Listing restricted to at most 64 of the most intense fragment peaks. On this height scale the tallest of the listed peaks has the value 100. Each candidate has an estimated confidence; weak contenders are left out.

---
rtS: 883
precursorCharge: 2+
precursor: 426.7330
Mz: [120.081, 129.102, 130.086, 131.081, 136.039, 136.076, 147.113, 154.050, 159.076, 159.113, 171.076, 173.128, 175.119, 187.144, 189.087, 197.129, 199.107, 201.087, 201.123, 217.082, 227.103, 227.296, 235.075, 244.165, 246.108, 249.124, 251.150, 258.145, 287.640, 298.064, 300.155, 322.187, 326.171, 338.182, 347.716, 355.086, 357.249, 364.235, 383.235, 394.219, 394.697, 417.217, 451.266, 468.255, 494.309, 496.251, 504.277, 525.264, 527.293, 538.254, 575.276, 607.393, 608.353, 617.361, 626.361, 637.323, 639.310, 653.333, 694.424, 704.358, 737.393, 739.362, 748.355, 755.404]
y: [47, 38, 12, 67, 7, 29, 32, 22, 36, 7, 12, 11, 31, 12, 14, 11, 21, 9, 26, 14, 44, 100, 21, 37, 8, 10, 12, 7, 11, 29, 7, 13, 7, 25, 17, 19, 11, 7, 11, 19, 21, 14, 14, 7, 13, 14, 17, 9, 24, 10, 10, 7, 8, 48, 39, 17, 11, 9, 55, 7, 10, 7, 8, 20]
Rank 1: PEVSVGHK
Chance of being right: 98%
Next best: nothing close
Mods: none
Molecular formula: C37H61N11O12
Monoisotopic mass: 851.4501 Da
Share of listed intensity explained: 20%
Cleavages seen: 4 of 7
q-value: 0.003
Source protein: Neuroblast differentiation-associated protein AHNAK (AHNAK, Q09666)
Species: Homo sapiens
Observed mass: 851.451 Da
Termini: one end was not made by the enzyme
Order not shown by the fragments: S4-H7
Interpreted peaks:
y1: 147.113
y5: 527.293
y6: 626.361
y7: 755.404
b2: 227.103
b3: 326.171
y1-H2O: 129.102
y1-NH3: 130.086
y6-H2O: 608.353
y7-H2O: 737.393
a2: 199.107

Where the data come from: Source species: Homo sapiens. Protein digestion was performed with trypsin. Instrument = Orbitrap Exploris 480; fragmentation = HCD.